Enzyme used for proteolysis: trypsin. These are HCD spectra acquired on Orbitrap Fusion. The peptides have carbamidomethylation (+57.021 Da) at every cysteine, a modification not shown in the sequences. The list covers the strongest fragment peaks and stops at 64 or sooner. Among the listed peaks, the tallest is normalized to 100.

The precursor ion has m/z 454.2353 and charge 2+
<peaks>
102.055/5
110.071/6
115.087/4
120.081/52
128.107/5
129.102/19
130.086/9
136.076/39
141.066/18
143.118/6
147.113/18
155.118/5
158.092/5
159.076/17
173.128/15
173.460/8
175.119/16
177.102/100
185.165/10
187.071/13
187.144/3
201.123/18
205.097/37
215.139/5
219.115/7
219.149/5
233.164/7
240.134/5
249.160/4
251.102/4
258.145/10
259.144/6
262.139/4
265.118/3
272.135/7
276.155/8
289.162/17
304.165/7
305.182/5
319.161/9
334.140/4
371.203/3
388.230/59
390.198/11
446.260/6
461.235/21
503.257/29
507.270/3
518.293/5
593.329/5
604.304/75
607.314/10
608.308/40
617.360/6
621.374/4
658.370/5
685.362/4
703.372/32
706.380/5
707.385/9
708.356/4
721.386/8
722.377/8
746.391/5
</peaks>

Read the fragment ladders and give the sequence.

The precursor ion (m/z 454.2353, charge 2+) has a neutral mass of 906.456 Da.

With water plus a proton (19.018) as the starting point, the y ladder from the C-terminus reads:
y1 175.119: +156.101 = R
y? 289.162: +114.043 = a mass that would fit N, or G + G
y? 388.230: +99.068 = V
y? 503.257: +115.027 = D
y? 604.304: +101.047 = T
y? 703.372: +99.068 = V
Subtracting the last y ion from MH+: 204.09 = perhaps F + G (order unknown)

b-ion ladder, read starting at the N-terminus, from a single proton (1.007):
b2 205.097: +204.090 = perhaps F + G (order unknown)
b3 304.165: +99.068 = V

Reading, N- to C-terminus: [gap 204.090]VTDV[gap 114.043]R (unresolved stretches are given as masses).

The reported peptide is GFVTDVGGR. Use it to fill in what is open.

Gap 204.090 -> GF (204.090)
Gap 114.043 -> GG (114.043)
Peptide mass: 906.456 Da (calculated).

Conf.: confident
Fragment ions: [(175.119, "y1"), (289.162, "y3"), (388.230, "y4"), (503.257, "y5"), (604.304, "y6"), (703.372, "y7"), (205.097, "b2"), (304.165, "b3"), (158.092, "y1-NH3"), (272.135, "y3-NH3"), (371.203, "y4-NH3"), (685.362, "y7-H2O"), (177.102, "a2"), (173.128, "internal VT-CO"), (201.123, "internal VT"), (120.081, "immonium F")]